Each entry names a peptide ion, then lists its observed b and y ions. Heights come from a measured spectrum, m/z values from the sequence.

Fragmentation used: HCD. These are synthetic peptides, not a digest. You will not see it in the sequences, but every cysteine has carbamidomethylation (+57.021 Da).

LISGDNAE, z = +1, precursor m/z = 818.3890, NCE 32
148.060 (0.10) <y1>; 219.098 (0.27) <y2>; 227.175 (1.00) <b2>; 314.207 (0.21) <b3>; 333.140 (0.23) <y3>; 448.167 (0.08) <y4>; 486.256 (0.37) <b5>; 505.189 (0.10) <y5>
592.221 (0.52) <y6>; 600.299 (0.23) <b6>; 671.336 (0.31) <b7>; 705.305 (0.13) <y7>

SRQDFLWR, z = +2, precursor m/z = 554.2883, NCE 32
175.119 (0.71) <y1>; 244.140 (0.20) <b2>; 361.198 (0.30) <y2>; 372.199 (0.05) <b3>; 432.722 (0.04) <y6++>; 467.233 (0.04) <b7++>; 474.282 (0.41) <y3>; 487.226 (1.00) <b4>
510.772 (0.05) <y7++>; 621.351 (0.96) <y4>; 634.294 (0.41) <b5>; 736.378 (0.37) <y5>; 747.378 (0.90) <b6>; 864.436 (0.66) <y6>; 933.458 (0.36) <b7>

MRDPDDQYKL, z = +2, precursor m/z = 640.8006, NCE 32
132.102 (0.03) <y1>; 260.197 (0.40) <y2>; 288.149 (0.08) <b2>; 365.645 (0.11) <b6++>; 403.176 (0.29) <b3>; 423.260 (0.06) <y3>; 429.674 (0.09) <b7++>; 551.319 (0.03) <y4>
575.253 (0.03) <b9++>; 615.255 (0.31) <b5>; 666.346 (0.03) <y5>; 730.282 (0.98) <b6>; 858.341 (1.00) <b7>; 878.425 (0.10) <y7>; 1021.404 (0.86) <b8>; 1149.499 (0.03) <b9>

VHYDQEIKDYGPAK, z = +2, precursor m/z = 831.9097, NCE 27
237.135 (1.00) <b2>; 315.203 (0.15) <y3>; 372.224 (0.23) <y4>; 400.198 (0.38) <b3>; 515.225 (0.23) <b4>; 535.287 (0.54) <y5>; 643.283 (0.08) <b5>; 650.314 (0.15) <y6>
713.846 (0.38) <y12++>; 758.857 (0.08) <b13++>; 772.326 (0.15) <b6>; 778.409 (0.15) <y7>; 782.376 (0.77) <y13++>; 885.410 (0.15) <b7>; 891.493 (0.15) <y8>; 1020.536 (0.08) <y9>
1128.532 (0.23) <b9>; 1148.595 (0.15) <y10>; 1263.622 (0.38) <y11>; 1426.685 (0.85) <y12>

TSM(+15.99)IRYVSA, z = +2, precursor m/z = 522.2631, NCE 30
177.087 (1.00) <y2>; 189.087 (0.32) <b2>; 276.155 (0.03) <y3>; 303.157 (0.03) <b5++>; 336.122 (0.11) <b3>; 384.689 (0.21) <b6++>; 434.223 (0.08) <b7++>; 471.739 (0.05) <y8++>
477.739 (0.08) <b8++>; 595.320 (0.25) <y5>; 605.308 (0.15) <b5>; 708.404 (0.37) <y6>; 768.371 (0.39) <b6>; 855.439 (0.47) <y7>; 867.439 (0.62) <b7>; 942.471 (0.11) <y8>
954.471 (0.09) <b8>

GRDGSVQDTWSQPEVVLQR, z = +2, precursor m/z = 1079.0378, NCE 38
175.119 (0.61) <y1>; 214.130 (0.10) <b2>; 303.178 (0.12) <y2>; 329.157 (0.32) <b3>; 386.178 (0.03) <b4>; 416.262 (0.17) <y3>; 473.210 (0.03) <b5>; 515.330 (0.16) <y4>
572.279 (0.07) <b6>; 595.265 (0.02) <b11++>; 614.398 (0.30) <y5>; 700.337 (0.13) <b7>; 707.821 (0.02) <b13++>; 815.364 (1.00) <b8>; 840.494 (0.53) <y7>; 916.412 (0.09) <b9>
968.552 (0.08) <y8>; 1055.584 (0.28) <y9>; 1102.491 (0.06) <b10>; 1189.523 (0.08) <b11>; 1241.664 (0.16) <y10>; 1317.582 (0.26) <b12>; 1342.711 (0.44) <y11>; 1457.738 (0.09) <y12>
1543.677 (0.07) <b14>; 1585.797 (0.06) <y13>

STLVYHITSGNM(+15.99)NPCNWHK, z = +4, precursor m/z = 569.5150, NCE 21
147.113 (0.01) <y1>; 189.087 (0.26) <b2>; 302.171 (0.03) <b3>; 401.239 (0.02) <b4>; 421.192 (0.05) <y6++>; 571.252 (0.04) <y14+++>; 625.607 (0.19) <y15+++>; 658.630 (0.34) <y16+++>
680.780 (0.05) <y11++>; 696.324 (1.00) <y17+++>; 730.007 (0.05) <y18+++>; 731.304 (0.09) <y12++>; 787.846 (0.04) <y13++>; 841.377 (0.04) <y6>; 856.375 (0.02) <y14++>; 937.907 (0.02) <y15++>

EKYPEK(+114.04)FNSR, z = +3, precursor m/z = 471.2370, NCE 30
175.119 (0.13) <y1>; 258.145 (0.06) <b2>; 262.151 (0.16) <y2>; 376.194 (0.60) <y3>; 383.204 (0.10) <y5++>; 421.208 (0.21) <b3>; 445.224 (0.02) <b6++>; 447.725 (0.01) <y6++>
496.251 (0.64) <y7++>; 523.262 (1.00) <y4>; 577.783 (0.18) <y8++>; 641.831 (0.03) <y9++>; 647.304 (0.05) <b5>; 765.400 (0.13) <y5>; 894.443 (0.09) <y6>; 991.496 (0.03) <y7>